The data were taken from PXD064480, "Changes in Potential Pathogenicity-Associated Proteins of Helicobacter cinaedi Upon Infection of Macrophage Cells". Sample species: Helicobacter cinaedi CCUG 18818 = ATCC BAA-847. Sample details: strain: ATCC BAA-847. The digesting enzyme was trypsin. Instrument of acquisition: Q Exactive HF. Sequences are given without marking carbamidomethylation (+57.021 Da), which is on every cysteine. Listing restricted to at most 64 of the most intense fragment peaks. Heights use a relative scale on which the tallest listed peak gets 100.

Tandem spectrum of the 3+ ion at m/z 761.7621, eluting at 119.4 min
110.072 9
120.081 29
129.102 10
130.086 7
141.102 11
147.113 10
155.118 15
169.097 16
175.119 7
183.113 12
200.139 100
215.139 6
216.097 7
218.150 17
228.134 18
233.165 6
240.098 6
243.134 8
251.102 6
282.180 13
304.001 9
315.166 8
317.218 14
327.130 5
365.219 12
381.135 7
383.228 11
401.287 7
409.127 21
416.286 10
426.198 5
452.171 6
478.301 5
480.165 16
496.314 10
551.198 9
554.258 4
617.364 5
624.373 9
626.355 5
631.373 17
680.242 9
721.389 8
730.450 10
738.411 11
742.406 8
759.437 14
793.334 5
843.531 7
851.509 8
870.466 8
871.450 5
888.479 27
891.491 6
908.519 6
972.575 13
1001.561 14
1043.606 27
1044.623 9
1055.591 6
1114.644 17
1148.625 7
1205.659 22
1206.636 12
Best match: NIPALTLQNLGFIEQSQVVAK (0.95)
Mods: none | Molecular formula: C103H171N27O31 | Calculated mass: 2282.2634 Da | Mass error: +0.5 ppm | Explained intensity: 57% | Bonds covered: 11 of 20 | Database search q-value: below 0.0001 | Protein: ATP-binding protein-ATPase (flhG, A0AAI8QG31) | Position in protein: 214-234 | Neutral mass: 2282.264 Da | Order not fixed by the main ion series: N1-I2, P3-L10, S16-Q17
Annotated peaks:
* 120.081 = immonium F
* 129.102 = y1-H2O
* 130.086 = y1-NH3
* 141.102 = internal PA-CO
* 147.113 = y1
* 169.097 = internal PA
* 200.139 = a2
* 215.139 = internal LT
* 216.097 = internal QS
* 218.150 = y2
* 228.134 = b2
* 243.134 = internal IE
* 282.180 = internal IPA
* 315.166 = internal SQV
* 317.218 = y3
* 383.228 = internal PALT
* 416.286 = y4
* 496.314 = internal PALTL
* 624.373 = internal PALTLQ
* 631.373 = y6
* 742.406 = y7-NH3
* 759.437 = y7
* 870.466 = y8-H2O
* 871.450 = y8-NH3
* 888.479 = y8
* 1001.561 = y9
* 1148.625 = y10
* 1205.659 = y11